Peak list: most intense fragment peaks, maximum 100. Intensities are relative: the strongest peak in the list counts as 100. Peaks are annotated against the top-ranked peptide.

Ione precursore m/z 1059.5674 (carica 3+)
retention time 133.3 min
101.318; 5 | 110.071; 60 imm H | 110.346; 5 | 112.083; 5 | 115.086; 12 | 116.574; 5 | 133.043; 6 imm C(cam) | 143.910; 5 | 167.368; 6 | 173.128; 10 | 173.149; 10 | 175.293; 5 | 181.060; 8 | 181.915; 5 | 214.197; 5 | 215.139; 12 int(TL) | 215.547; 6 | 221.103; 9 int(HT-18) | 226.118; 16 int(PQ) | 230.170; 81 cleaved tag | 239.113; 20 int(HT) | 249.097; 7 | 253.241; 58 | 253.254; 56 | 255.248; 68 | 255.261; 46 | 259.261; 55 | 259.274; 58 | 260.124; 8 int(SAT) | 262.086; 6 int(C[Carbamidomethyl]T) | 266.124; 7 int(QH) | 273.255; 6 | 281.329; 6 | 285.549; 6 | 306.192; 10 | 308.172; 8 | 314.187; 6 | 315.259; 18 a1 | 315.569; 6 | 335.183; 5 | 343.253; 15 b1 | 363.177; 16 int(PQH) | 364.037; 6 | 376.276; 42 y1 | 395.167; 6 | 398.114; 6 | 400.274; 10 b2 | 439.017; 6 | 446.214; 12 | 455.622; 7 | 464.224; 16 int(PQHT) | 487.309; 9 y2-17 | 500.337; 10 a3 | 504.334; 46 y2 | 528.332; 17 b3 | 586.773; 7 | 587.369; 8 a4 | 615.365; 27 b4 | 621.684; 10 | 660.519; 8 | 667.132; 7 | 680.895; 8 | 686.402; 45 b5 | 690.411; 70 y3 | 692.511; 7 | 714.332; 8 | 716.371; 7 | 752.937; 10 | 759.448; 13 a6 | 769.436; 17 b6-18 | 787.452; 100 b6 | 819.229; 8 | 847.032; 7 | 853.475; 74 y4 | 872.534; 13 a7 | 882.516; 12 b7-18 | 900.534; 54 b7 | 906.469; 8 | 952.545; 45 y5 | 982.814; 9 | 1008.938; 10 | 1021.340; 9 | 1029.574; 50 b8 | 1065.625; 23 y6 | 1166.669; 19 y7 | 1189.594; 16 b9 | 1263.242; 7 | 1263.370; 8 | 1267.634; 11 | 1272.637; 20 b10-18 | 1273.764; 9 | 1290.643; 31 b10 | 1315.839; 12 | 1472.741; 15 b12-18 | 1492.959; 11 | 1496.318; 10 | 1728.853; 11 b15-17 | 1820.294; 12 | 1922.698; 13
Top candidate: [TMT6plex]-IGQSATLEC[Carbamidomethyl]TVTASPQHTIVYWQK[TMT6plex], probability 99%
Mods: a TMT 6/10/11-plex tag on the N-terminus, carbamidomethylation on C9 and a TMT 6/10/11-plex tag on K24
Elemental formula: C136[13C]8H228N34[15N]2O42S
Calculated monoisotopic mass: 3175.6742 Da
Backbone bonds with an ion: 17 of 23
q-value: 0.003
Source protein: Hemicentin (MGAL_10B047027, A0A8B6FU41)
Protein positions: 1054-1077
Organism: Mytilus galloprovincialis
Neutral mass: 3175.680 Da
Specificity: one end was not made by the enzyme
Residues whose order the peaks leave open: V11-H17

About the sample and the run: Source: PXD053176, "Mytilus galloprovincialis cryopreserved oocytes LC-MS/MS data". The sample analysed here came from Mytilus galloprovincialis. Sample conditions: material: oocytes; multiplexed conditions: seawater control, DMSO 1.5 M, ethylene glycol 1.5 M, each cryoprotectant with flash freezing or monitored slow freezing; fraction: 7. Proteolytic enzyme: trypsin. Mass spectrometer: LTQ Orbitrap Elite.